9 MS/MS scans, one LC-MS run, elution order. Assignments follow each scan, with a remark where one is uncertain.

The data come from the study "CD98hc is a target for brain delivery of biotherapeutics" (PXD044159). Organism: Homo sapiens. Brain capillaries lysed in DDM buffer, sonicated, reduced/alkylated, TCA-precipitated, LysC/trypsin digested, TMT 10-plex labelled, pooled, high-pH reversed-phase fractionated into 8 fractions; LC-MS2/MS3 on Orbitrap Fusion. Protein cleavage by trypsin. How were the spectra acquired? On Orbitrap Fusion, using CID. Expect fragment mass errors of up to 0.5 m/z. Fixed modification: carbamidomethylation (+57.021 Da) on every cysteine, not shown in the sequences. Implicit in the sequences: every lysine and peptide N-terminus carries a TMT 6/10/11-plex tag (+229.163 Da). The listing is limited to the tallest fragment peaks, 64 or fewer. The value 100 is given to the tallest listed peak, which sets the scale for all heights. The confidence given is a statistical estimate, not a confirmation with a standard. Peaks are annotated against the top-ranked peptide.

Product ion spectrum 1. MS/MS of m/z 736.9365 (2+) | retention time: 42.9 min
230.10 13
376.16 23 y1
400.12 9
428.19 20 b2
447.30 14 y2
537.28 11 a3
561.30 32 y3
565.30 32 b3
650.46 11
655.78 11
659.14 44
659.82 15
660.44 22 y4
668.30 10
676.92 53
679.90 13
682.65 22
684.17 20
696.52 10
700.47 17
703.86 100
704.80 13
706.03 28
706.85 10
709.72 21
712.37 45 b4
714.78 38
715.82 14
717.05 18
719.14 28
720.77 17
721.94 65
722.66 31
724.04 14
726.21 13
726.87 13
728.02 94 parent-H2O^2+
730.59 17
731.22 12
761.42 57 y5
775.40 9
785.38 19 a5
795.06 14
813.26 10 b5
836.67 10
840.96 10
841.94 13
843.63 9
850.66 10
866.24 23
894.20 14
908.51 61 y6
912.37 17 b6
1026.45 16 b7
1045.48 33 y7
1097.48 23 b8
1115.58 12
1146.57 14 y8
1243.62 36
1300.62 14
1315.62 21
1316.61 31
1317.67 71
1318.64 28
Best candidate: PTHFTVNAK - high, 99%
Formula: C62[13C]8H111N15[15N]2O17
Calculated monoisotopic mass: 1471.8553 Da
Bond coverage: 8 of 8
Protein: Filamin-A (FLNA, P21333)
Neutral mass: 1471.858 Da

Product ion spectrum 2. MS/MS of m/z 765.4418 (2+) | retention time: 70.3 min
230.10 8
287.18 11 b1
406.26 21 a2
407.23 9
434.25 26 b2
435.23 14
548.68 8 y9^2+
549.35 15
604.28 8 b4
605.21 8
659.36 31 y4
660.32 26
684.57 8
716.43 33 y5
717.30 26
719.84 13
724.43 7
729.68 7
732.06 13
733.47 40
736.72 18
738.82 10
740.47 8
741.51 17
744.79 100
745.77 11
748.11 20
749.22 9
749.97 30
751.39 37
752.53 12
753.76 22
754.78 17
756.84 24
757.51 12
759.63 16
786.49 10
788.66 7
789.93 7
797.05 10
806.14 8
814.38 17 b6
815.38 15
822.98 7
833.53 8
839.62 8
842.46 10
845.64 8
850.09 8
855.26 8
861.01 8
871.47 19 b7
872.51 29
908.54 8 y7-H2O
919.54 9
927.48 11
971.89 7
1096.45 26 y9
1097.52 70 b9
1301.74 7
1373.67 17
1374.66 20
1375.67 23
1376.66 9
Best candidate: GFP[+15.9949]GPLGP[+15.9949]P[+15.9949]GK - low, 50%; anything else - low, 50%
Neutral mass: 1528.869 Da

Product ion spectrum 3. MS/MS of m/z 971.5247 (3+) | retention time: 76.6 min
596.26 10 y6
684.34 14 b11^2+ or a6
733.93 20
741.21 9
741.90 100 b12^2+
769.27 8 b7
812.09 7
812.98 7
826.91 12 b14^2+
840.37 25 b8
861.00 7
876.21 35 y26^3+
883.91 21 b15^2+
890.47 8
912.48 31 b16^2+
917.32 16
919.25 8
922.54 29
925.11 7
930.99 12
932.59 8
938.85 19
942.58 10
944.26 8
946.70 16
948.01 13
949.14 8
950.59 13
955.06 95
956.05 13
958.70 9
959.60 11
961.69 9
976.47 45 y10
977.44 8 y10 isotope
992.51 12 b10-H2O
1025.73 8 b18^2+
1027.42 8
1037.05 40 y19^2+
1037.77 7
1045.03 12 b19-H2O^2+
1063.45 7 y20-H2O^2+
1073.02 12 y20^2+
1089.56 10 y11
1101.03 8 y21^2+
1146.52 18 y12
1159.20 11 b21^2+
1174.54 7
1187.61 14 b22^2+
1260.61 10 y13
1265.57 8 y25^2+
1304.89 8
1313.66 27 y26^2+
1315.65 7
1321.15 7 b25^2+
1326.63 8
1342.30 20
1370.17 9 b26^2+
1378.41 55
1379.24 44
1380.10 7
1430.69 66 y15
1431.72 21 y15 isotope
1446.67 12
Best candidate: GPP[+15.9949]GSAGAP[+15.9949]GKDGLNGLP[+15.9949]GPIGPP[+15.9949]GPR - low, 60%; anything else - low, 40%
Neutral mass: 2911.552 Da

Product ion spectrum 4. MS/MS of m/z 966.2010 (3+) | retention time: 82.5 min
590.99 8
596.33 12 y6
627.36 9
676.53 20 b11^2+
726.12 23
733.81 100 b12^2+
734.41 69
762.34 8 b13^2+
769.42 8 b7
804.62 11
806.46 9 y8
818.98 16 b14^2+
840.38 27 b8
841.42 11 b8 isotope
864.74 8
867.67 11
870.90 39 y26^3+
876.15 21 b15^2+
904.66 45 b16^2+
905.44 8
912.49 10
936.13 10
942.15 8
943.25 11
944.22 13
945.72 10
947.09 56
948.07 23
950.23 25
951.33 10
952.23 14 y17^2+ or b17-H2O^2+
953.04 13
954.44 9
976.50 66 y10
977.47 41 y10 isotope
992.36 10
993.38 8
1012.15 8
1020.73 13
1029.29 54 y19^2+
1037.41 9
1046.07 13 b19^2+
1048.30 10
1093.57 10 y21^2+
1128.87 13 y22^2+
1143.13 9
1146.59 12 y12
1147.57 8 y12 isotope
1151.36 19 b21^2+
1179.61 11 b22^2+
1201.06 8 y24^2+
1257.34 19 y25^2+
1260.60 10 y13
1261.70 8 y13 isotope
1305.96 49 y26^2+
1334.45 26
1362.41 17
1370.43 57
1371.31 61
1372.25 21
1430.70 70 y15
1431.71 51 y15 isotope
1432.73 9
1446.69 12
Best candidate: GPP[+15.9949]GSAGAPGKDGLNGLP[+15.9949]GPIGPP[+15.9949]GPR - very low, 30%; anything else - medium, 70%
Neutral mass: 2895.581 Da

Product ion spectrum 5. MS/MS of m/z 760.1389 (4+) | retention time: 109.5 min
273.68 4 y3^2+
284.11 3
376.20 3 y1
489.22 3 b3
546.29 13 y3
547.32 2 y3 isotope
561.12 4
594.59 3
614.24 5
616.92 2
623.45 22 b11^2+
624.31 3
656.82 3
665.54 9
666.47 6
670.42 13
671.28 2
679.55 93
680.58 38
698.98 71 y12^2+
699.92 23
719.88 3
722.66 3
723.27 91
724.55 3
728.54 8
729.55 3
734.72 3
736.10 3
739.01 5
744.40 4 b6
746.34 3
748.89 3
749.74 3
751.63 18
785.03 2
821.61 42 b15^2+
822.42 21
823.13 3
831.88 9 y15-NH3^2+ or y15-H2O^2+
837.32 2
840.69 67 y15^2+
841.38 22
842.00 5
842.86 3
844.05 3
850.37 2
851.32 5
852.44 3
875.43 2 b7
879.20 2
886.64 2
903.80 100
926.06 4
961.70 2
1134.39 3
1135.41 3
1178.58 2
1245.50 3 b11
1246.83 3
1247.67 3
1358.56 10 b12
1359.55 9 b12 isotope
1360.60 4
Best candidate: MGATGPMGQQGIP[+15.9949]GIP[+15.9949]GPP[+15.9949]GPMGQP[+15.9949]GK - very low, 30%; MGATGPMGQQGIP[+15.9949]GIP[+15.9949]GPPGPM[+15.9949]GQP[+15.9949]GK - very low, 5%; anything else - medium, 65%
The peaks do not settle the modification site.
Neutral mass: 3036.526 Da

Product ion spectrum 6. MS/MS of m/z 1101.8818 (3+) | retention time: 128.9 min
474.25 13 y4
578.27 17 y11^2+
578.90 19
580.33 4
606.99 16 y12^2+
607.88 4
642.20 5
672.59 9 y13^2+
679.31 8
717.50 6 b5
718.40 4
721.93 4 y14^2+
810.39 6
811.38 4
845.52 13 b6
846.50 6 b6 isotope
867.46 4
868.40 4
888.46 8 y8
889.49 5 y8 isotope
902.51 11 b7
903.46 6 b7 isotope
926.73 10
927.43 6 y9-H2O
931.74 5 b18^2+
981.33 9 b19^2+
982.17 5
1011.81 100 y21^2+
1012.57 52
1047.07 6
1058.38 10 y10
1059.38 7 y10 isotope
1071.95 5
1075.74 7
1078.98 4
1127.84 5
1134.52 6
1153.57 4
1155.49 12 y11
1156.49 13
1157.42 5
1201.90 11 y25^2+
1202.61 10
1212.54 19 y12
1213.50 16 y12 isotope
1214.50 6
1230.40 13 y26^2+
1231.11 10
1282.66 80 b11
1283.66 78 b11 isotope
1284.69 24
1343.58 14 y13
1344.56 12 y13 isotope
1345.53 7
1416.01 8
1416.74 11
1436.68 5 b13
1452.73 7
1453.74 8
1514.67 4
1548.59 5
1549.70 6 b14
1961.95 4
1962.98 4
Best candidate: GFP[+15.9949]GIQGP[+15.9949]PGLPGP[+15.9949]P[+15.9949]GAAVMGPP[+15.9949]GPP[+15.9949]GFP[+15.9949]GER - low, 40%; anything else - low, 60%
Neutral mass: 3302.624 Da

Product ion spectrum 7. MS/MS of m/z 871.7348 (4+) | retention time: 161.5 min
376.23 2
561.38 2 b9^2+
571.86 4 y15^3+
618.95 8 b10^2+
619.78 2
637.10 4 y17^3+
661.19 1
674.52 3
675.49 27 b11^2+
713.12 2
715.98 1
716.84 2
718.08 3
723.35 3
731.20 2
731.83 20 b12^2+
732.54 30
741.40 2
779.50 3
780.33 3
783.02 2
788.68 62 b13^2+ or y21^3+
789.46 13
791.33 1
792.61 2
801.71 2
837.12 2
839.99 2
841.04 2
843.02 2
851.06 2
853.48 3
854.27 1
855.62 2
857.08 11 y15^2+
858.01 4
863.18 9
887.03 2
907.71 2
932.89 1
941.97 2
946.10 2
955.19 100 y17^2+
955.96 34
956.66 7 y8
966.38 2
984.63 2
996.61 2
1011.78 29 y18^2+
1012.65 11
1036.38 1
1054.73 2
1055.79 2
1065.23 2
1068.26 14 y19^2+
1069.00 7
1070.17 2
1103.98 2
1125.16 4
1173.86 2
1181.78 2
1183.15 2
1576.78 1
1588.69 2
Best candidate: HIAQLAGNSDLILPVPAFNVIN[+0.9840]GGSHAGNK - low, 60%; HIAQLAGNSDLILPVPAFN[+0.9840]VINGGSHAGNK - very low, 20%; anything else - very low, 20%
The peaks do not settle the modification site.
Neutral mass: 3482.910 Da

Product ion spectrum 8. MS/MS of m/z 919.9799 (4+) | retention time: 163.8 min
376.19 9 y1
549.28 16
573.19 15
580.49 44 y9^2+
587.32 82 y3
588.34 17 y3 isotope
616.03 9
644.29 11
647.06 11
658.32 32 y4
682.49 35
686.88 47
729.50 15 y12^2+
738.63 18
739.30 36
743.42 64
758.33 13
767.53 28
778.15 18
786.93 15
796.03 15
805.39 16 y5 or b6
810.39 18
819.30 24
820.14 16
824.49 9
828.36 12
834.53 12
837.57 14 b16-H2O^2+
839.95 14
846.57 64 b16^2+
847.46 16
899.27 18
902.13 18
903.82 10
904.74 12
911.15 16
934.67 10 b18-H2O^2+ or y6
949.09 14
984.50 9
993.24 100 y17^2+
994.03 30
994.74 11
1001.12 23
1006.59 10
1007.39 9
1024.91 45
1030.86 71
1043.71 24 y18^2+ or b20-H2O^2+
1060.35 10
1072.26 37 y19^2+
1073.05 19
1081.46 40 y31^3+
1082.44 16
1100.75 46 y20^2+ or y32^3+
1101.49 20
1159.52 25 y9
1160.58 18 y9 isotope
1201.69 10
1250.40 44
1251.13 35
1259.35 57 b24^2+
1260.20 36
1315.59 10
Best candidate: FGQAATMEGIGAIGGTPPAFN[+0.9840]RAAPGAEFAPNK with an M+1 precursor - fairly high, 90%
Formula: C159[13C]8H257N41[15N]2O48S
Calculated monoisotopic mass: 3674.8921 Da
Bond coverage: 8 of 32
Protein: Non-POU domain-containing octamer-binding protein (NONO, Q15233)
Neutral mass: 3675.890 Da (M+1 peak)

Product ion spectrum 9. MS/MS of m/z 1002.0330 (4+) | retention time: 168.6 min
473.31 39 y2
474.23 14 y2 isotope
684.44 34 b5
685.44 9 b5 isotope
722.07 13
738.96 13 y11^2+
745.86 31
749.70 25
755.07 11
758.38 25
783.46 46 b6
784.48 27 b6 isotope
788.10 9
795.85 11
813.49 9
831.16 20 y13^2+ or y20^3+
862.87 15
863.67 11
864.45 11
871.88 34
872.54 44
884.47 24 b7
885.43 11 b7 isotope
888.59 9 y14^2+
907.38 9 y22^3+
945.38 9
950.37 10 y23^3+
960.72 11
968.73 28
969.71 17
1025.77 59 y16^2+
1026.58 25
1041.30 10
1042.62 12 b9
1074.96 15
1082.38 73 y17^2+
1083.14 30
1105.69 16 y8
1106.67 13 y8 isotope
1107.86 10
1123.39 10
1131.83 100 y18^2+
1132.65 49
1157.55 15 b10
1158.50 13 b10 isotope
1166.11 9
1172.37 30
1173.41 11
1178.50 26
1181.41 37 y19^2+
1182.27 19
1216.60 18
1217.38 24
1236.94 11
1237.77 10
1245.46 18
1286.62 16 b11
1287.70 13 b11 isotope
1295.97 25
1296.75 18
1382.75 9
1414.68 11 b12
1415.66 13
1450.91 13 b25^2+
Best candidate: AVGNIVTGTDEQTQVVLN[+0.9840]CDALSHFPALLTHPK - low, 45%; AVGNIVTGTDEQTQ[+0.9840]VVLNCDALSHFPALLTHPK - very low, 25%; AVGNIVTGTDEQTQVVLNCDALSHFPALLTHPK with an M+1 precursor - very low, 10%; AVGNIVTGTDEQ[+0.9840]TQVVLNCDALSHFPALLTHPK - very low, 5%
Protein: Importin subunit alpha-3 (KPNA4, O00629)
Neutral mass: 4004.103 Da